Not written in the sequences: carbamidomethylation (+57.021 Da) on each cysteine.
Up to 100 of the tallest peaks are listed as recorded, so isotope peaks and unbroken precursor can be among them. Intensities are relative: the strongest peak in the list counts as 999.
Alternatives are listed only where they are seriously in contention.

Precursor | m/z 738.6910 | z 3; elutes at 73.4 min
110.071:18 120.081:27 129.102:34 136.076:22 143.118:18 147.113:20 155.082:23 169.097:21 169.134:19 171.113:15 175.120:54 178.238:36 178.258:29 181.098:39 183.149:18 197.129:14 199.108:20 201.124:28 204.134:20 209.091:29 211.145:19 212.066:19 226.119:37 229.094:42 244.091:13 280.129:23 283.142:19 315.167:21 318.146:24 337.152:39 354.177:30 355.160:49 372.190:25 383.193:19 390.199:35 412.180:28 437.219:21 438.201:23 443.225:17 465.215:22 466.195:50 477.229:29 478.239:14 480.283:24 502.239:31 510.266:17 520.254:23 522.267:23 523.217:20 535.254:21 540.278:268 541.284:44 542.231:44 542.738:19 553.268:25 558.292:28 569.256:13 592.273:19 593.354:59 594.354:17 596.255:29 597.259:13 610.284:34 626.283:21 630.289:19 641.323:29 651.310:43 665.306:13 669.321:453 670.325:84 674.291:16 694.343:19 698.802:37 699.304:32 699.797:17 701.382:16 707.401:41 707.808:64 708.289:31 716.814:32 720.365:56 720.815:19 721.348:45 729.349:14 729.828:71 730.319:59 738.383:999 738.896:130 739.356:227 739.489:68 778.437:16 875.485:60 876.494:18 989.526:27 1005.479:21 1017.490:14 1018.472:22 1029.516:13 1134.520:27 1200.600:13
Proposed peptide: PGYFMPQQFENPANPAIHR
Probability correct: 0.90
Elemental formula: C101H144N28O27S
Theoretical neutral mass: 2213.0476 Da
Explained intensity: 10%
Bond coverage: 10 of 18
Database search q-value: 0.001
Neutral mass: 2213.051 Da
Termini: one end was not made by the enzyme
Residues the ladder does not order: P1-G2, P6-E10, P15-H18
Matched peaks:
110.071 Imm-H
120.081 Imm-F
136.076 Imm-Y
155.082 b2
175.120 y1
318.146 b3
437.219 a4
465.215 b4
593.354 y5
594.354 y5+i
596.255 b5
597.259 b5+i
707.401 y6
778.437 y7
875.485 y8
876.494 y8+i
989.526 y9

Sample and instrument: The origin of the sample is Moorella thermoacetica ATCC 39073. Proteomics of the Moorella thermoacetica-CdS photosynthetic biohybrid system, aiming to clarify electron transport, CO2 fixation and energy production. Sample conditions: strain: ATCC 39073. Proteins were digested with trypsin. Acquisition details: instrument Orbitrap Fusion Lumos, fragmentation HCD.